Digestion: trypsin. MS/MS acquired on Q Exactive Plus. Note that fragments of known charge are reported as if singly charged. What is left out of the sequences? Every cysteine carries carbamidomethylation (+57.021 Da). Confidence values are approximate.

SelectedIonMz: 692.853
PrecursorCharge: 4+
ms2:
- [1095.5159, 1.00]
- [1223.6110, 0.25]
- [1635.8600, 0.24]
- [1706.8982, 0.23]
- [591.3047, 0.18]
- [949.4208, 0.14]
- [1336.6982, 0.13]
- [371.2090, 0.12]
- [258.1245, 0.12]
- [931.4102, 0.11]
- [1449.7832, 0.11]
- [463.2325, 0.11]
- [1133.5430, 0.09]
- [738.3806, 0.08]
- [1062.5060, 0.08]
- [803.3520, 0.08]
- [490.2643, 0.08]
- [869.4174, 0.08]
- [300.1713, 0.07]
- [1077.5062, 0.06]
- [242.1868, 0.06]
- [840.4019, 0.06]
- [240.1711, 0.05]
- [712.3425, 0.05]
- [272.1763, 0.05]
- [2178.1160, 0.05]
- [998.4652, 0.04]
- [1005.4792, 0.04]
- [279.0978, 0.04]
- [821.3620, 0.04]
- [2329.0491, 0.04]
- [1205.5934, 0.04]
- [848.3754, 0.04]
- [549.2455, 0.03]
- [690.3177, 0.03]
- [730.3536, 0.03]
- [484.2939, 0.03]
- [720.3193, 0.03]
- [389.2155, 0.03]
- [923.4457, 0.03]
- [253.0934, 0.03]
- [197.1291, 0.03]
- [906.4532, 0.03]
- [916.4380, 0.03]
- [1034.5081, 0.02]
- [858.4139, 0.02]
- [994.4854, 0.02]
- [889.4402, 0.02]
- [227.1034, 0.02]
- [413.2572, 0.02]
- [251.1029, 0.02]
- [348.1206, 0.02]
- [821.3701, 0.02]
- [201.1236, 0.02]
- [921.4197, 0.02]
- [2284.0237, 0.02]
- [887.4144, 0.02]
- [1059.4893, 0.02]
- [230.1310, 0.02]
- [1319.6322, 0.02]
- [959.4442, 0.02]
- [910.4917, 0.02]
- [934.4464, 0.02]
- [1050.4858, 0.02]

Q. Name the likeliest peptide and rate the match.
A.
1. GAPLHDPCTIAWLLKPEMFTTVDR, confident

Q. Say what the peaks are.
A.
389.22,y3
490.26,y4
738.38,y6
869.42,y7
998.47,y8
1095.52,y9
1223.61,y10
1336.70,y11
1449.78,y12
1635.86,y13
1706.90,y14
910.49,y15(2+)
848.38,b8
949.42,b9
1062.51,b10
1133.54,b11
1319.63,b12
371.21,y3-18
1077.51,y9-18
1205.59,y10-18
931.41,b9-18
1034.51,a10
201.12,internal-TV
227.10,internal-PE
230.13,internal-AW-28
242.19,internal-LK
253.09,internal-HD
258.12,internal-AW
272.18,internal-WL-28
300.17,internal-WL
413.26,internal-WLL
463.23,internal-PLHD
484.29,internal-IAWL
720.32,internal-PLHDPC

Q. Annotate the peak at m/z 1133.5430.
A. It is b11 at m/z 1133.5430: the first 11 residues (GAPLHDPCTIA), charge 1+.

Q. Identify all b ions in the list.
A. b8, b9, b10, b11 and b12.

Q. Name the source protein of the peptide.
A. Pyrimidine-specific ribonucleoside hydrolase RihA (rihA, A0A7H8UMV0), residues 236 to 259.

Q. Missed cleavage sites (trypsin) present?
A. None present.